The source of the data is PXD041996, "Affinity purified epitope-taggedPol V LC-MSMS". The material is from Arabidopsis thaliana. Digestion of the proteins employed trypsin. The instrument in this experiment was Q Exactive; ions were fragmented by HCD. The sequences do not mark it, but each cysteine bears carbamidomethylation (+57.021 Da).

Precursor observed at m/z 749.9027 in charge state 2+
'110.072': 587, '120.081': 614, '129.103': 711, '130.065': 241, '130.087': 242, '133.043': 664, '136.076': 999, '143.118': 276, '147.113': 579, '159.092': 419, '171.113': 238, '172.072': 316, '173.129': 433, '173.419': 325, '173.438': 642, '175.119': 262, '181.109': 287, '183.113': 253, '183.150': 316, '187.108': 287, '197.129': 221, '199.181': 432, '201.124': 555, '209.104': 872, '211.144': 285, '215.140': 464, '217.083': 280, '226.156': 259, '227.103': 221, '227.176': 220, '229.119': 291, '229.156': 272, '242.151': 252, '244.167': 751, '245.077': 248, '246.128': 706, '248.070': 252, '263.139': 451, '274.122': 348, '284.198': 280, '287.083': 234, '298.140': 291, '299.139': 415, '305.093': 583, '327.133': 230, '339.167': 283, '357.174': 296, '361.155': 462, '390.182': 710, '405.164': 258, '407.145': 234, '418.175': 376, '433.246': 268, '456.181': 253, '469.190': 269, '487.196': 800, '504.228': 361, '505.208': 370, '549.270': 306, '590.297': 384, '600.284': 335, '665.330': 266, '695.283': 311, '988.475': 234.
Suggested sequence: HAIEDVYNISLPK, 0.55 / anything else, 0.45
Measured neutral mass: 1497.791 Da
Annotated peaks: {"y1+": 147.113, "y2+": 244.167, "b2+": 209.104, "b6+": 665.330, "y1-H2O+": 129.103, "y1-NH3+": 130.087, "y2-H2O+": 226.156, "a2+": 181.109, "immonium H": 110.072, "immonium Y": 136.076}